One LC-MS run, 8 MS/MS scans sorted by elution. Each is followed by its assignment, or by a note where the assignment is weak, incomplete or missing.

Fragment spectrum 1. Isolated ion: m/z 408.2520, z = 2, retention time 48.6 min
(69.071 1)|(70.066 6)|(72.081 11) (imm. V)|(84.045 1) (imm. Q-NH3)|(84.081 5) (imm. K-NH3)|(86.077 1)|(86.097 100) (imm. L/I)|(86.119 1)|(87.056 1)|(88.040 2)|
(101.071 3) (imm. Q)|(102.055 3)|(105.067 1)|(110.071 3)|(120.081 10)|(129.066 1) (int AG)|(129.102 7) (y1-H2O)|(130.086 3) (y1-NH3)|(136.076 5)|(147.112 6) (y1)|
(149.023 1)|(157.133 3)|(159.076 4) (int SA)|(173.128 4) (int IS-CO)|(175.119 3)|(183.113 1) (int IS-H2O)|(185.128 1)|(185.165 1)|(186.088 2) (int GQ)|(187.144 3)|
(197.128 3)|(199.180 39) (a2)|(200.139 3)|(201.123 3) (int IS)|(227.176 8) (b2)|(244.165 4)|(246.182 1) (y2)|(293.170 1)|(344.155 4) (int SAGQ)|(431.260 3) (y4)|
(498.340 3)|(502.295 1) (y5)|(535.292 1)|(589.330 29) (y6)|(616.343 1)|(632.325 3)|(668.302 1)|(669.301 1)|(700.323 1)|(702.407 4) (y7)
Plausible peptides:
1. LISAGQVK, good

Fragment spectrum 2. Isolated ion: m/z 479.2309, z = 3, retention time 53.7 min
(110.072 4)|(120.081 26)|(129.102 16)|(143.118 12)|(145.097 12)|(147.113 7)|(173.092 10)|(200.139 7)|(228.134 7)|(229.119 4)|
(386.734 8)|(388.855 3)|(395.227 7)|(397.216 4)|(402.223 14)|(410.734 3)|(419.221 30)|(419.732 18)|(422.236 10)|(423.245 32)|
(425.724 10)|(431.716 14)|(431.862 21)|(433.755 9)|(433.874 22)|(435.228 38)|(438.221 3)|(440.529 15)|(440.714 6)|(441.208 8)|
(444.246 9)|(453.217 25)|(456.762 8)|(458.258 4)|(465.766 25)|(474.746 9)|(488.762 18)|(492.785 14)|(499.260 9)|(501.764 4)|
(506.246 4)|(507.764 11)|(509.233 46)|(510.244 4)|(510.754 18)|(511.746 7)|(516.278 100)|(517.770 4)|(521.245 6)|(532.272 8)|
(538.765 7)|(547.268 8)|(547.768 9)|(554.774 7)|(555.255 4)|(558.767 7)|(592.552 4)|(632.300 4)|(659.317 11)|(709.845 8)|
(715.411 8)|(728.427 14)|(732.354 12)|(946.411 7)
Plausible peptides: none found

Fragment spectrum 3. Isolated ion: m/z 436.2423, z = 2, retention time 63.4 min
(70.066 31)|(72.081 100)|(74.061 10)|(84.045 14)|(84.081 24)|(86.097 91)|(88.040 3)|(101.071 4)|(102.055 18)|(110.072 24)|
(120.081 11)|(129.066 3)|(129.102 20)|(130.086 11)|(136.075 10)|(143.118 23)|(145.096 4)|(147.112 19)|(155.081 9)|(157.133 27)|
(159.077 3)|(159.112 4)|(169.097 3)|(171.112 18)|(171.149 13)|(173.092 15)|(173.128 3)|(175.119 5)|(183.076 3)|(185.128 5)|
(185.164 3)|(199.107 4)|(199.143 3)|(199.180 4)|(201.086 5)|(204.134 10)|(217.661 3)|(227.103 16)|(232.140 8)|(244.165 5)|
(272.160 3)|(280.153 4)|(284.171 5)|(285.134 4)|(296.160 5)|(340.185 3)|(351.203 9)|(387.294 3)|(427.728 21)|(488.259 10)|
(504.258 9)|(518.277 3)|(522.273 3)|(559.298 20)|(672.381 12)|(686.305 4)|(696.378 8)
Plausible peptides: none found

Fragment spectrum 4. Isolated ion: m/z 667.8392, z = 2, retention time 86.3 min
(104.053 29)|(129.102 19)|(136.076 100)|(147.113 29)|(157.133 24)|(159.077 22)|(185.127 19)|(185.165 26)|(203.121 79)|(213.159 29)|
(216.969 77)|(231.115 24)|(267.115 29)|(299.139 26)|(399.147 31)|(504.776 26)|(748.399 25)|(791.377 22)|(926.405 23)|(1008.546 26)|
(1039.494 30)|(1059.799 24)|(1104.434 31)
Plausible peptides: no confident match

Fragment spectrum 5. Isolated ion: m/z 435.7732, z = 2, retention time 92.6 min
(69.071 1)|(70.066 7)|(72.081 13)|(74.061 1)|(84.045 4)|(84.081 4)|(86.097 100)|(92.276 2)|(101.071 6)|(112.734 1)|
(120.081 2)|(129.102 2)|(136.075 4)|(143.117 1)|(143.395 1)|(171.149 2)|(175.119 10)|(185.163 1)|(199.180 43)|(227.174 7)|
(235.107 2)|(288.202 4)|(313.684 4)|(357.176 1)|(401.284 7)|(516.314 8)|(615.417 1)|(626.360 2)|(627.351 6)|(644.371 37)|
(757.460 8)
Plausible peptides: no reliable match

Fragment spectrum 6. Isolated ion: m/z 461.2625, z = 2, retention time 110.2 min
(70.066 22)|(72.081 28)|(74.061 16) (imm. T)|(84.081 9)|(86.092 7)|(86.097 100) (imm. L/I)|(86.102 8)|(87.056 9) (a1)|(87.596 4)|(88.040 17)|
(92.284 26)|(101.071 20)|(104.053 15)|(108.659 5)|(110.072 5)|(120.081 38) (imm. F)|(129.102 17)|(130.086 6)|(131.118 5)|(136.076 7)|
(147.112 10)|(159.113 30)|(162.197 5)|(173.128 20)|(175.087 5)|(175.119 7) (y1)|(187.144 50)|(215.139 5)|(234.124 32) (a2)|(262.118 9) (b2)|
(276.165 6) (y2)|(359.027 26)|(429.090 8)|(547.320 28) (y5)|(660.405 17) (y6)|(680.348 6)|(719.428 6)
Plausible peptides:
1. NFISLATR, tentative

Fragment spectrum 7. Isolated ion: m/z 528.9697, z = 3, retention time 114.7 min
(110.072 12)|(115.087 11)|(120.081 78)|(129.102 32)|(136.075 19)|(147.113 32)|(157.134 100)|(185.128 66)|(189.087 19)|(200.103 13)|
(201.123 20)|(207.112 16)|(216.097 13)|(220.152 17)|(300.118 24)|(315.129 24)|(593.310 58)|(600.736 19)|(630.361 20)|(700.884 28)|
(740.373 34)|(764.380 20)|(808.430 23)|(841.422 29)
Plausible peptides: no peptide assigned

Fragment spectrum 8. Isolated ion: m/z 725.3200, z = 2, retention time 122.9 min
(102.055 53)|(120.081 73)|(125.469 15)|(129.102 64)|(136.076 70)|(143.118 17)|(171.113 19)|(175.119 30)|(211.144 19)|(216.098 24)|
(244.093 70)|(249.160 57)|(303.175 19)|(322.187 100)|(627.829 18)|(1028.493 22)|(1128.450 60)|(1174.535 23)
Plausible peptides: unassigned

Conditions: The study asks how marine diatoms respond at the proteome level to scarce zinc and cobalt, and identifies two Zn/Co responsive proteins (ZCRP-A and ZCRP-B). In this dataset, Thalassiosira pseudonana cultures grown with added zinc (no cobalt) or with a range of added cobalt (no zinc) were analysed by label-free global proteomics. Experimental condition: organism: Thalassiosira pseudonana; strain: CCMP1335; material: whole cells; treatment: zinc added (no cobalt); time: log phase; medium: EDTA-buffered trace metal seawater medium. Protease for the digest: trypsin. Which instrument? Q Exactive.